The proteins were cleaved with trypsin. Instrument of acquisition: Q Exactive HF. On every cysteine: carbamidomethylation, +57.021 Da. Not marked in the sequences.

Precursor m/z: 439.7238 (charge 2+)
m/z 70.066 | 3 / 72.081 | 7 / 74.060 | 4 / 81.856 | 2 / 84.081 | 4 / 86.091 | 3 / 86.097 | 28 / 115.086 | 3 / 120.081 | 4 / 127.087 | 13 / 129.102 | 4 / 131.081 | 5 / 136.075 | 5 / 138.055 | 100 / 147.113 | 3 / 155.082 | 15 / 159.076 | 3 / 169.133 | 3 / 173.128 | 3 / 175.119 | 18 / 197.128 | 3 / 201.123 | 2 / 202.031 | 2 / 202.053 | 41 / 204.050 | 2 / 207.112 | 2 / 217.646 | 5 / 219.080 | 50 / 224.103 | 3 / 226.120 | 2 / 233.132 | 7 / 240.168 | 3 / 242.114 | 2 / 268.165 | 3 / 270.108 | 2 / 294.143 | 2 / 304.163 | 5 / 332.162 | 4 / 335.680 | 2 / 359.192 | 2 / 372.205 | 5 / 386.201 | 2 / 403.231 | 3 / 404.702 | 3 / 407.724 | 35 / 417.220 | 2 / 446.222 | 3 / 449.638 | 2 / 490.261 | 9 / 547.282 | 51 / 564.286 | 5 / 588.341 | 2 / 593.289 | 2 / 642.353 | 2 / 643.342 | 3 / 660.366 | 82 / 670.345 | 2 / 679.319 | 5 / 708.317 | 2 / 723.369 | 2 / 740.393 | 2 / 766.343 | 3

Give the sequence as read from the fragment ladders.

Precursor m/z 439.7238, charge 2+, neutral mass 877.433 Da.

Reading from the C-terminal end, the y series starts at water plus a proton (19.018):
y1 175.119: +156.101 = R
y2 304.163: +129.044 = E
y3 403.231: +99.068 = V
y4 490.261: +87.030 = S
y5 547.282: +57.021 = G
y6 660.366: +113.084 = L/I
Delta mass, final y ion to intact peptide (MH+): 218.07 = maybe A + M(+15.99), or M + S; order not shown

b series, reading in from the N-terminus, initial value a proton (1.007):
b2 219.080: +218.073 = maybe A + M(+15.99), or M + S; order not shown
b3 332.162: +113.082 = L/I

What the steps support is [218.073 Da]LGSVER; they leave the rest open. L stands for leucine or isoleucine, which have the same mass.

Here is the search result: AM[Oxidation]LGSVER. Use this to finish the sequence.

AM[Oxidation] weighs 218.073, for the gap of 218.073.
Its calculated mass is 877.433 Da, and the precursor gives 877.433.

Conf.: secure, 98%
Identified fragments:
72.081	Imm-V
86.097	Imm-L/I
155.082	b2-CH4SO
175.119	y1
219.080	b2
268.165	b3-CH4SO
304.163	y2
332.162	b3
386.201	y3-NH3
403.231	y3
407.724	prec-CH4SO(2+)
490.261	y4
547.282	y5
642.353	y6-H2O
643.342	y6-NH3
660.366	y6